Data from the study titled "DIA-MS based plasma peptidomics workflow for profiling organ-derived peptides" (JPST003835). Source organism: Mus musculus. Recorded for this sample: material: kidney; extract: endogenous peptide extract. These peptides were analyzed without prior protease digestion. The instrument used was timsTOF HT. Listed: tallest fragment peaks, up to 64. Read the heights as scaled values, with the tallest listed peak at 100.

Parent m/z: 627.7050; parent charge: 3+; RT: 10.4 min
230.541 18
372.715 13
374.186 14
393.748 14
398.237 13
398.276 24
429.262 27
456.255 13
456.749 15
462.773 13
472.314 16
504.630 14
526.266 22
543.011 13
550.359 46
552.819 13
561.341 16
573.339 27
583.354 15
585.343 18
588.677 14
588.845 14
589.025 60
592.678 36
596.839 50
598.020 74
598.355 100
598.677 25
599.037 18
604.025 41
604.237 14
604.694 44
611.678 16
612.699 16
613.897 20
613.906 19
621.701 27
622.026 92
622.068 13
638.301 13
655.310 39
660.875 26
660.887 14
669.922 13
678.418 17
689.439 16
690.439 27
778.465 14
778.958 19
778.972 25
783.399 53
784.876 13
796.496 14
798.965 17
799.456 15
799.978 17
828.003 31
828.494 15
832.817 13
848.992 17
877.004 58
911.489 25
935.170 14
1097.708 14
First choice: KGVIYKPAIKKEAEVHA
How sure: very high
PTMs: none
Elemental formula: C87H145N23O23
Theoretical neutral mass: 1880.0884 Da
Error: +2.6 ppm
Explained intensity: 39%
Bonds covered: 13 of 16
Protein match: Carbonic anhydrase 12 (Ca12, Q8CI85)
Location: 338-354
Order not shown by the fragments: G2-V3, A13-E14, H16-A17
Peak identities: 622.026 = precursor-NH3³⁺, 877.004 = y16²⁺, 783.399 = y7, 596.839 = y11²⁺, 655.310 = y6, 828.003 = b15²⁺, 621.701 = precursor-H2O³⁺, 429.262 = b8²⁺, 911.489 = y8, 778.972 = b14²⁺+i, 398.276 = b4, 526.266 = y5, 613.906 = b11²⁺, 678.418 = b12²⁺, 798.965 = y14²⁺, 561.341 = b5, 689.439 = b6, 778.465 = b14²⁺, 393.748 = b7²⁺, 660.887 = y12²⁺, 669.922 = b12-NH3²⁺, 456.255 = y8²⁺